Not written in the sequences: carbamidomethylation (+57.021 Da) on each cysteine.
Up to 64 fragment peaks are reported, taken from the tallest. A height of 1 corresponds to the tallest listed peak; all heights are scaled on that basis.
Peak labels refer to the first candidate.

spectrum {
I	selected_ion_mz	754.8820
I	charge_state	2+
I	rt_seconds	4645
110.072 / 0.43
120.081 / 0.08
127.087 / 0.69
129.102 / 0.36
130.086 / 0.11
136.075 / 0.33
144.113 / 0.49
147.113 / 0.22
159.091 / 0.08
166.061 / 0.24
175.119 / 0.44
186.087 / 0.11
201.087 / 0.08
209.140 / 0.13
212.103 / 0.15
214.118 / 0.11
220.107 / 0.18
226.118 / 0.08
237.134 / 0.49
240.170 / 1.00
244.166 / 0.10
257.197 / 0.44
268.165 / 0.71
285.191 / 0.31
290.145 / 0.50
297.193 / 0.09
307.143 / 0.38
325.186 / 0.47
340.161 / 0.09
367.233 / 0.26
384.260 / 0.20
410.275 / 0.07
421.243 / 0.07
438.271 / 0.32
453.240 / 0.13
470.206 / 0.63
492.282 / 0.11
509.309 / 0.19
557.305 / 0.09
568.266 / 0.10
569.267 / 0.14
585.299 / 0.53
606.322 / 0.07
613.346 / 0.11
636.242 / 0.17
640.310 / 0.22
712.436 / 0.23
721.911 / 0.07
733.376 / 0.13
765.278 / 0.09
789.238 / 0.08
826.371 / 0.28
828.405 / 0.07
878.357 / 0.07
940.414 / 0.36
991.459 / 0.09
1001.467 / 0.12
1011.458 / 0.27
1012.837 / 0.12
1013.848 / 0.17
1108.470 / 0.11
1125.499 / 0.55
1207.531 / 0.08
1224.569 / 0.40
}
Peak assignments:
268.165	b2-NH3
470.206	y3
1125.499	y10
144.113	a1
257.197	a2
1224.569	y11
307.143	y2
129.102	y1-H2O
940.414	y8
136.075	immonium Y
285.191	b2
826.371	y7
1011.458	y9
367.233	b3-NH3
640.310	y5
147.113	y1
384.260	b3
214.118	int(VN)
130.086	y1-NH3
186.087	int(NA)
1108.470	y10-NH3
201.087	int(EA)
1207.531	y11-NH3
Ranked matches:
1. (carb)-KLVNANGEAVYCK [99%]
PTMs: carbamylation on the N-terminus; Theoretical neutral mass: 1507.7453 Da; Explained intensity: 45%; Backbone bonds with an ion: 9 of 12; Source protein: Catalase (CAT, P04040); Protein positions: 221-233; Protein's organism: Homo sapiens; Observed mass: 1507.749 Da; Order not fixed by the main ion series: K1-L2, G7-E8, A9-V10

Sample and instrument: The sample is from Homo sapiens. Conditions of this sample: strain: LoVo. Tandem mass spectra were obtained by HCD.